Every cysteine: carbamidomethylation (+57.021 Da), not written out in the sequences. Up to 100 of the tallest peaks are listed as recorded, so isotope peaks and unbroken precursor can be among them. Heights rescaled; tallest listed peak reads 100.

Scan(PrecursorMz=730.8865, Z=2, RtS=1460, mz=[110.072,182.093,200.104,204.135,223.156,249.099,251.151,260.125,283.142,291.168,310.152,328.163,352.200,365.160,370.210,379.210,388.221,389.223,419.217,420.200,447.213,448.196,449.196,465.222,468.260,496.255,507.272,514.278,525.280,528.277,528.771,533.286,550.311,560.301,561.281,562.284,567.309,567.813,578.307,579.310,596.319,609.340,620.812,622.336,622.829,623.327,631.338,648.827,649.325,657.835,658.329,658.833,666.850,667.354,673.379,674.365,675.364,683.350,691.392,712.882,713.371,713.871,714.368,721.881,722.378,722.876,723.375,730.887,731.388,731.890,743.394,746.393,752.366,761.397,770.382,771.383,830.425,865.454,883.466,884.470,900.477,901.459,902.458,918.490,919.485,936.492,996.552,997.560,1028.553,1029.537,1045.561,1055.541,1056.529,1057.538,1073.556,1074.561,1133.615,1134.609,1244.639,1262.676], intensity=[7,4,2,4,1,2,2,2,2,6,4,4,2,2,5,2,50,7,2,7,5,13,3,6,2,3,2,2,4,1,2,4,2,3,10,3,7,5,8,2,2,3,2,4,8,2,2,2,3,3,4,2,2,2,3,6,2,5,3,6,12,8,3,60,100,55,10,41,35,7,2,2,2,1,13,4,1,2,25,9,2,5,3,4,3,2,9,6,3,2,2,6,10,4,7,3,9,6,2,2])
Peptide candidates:
#1 QAQHILSSAHPSGK (99%)
Monoisotopic mass: 1459.7532 Da; Share of listed intensity explained: 87%; Backbone bonds with an ion: 12 of 13; From protein: Protein transport protein Sec31B (SEC31B, Q9NQW1); Residues: 179-192; Protein's organism: Homo sapiens
What each peak is: 110.072 immonium H, 182.093 b2-H2O, 200.104 b2, 204.135 y2, 223.156 HI-CO internal, 251.151 HI internal, 291.168 y3, 310.152 b3-H2O, 328.163 b3, 370.210 y4-H2O, 379.210 QHI internal, 388.221 y4, 389.223 y4 isotope, 447.213 b4-H2O, 448.196 b4-NH3, 449.196 b4-NH3 isotope, 465.222 b4, 507.272 y5-H2O, 525.280 y5, 528.277 b10-H2O^2, 528.771 b10-NH3^2, 550.311 a5, 560.301 b5-H2O, 561.281 b5-NH3, 562.284 b5-NH3 isotope, 567.309 y11^2, 567.813 y11^2 isotope, 578.307 b5, 579.310 b5 isotope, 596.319 y6, 620.812 b12-NH3^2, 622.336 y12-H2O^2, 622.829 y12-NH3^2, 623.327 y12-NH3^2 isotope, 631.338 y12^2, 648.827 b13-H2O^2, 649.325 b13-NH3^2, 657.835 b13^2, 673.379 b6-H2O, 674.365 b6-NH3, 675.364 b6-NH3 isotope, 683.350 y7, 691.392 b6, 721.881 prec-H2O^2, 722.378 prec-NH3^2, 722.876 prec-NH3^2 isotope, 723.375 prec-NH3^2 2nd isotope, 730.887 prec^2, 731.388 prec^2 isotope, 731.890 prec^2 2nd isotope, 752.366 y8-H2O, 761.397 b7-NH3, 770.382 y8, 771.383 y8 isotope, 865.454 b8, 883.466 y9, 884.470 y9 isotope, 918.490 b9-H2O, 936.492 b9, 996.552 y10, 997.560 y10 isotope, 1045.561 a10, 1055.541 b10-H2O, 1056.529 b10-NH3, 1057.538 b10-NH3 isotope, 1073.556 b10, 1074.561 b10 isotope, 1133.615 y11, 1134.609 y11 isotope, 1244.639 y12-NH3

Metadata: The sample material stems from Homo sapiens. The enzyme used for digestion was trypsin. For these spectra the fragmentation method was HCD.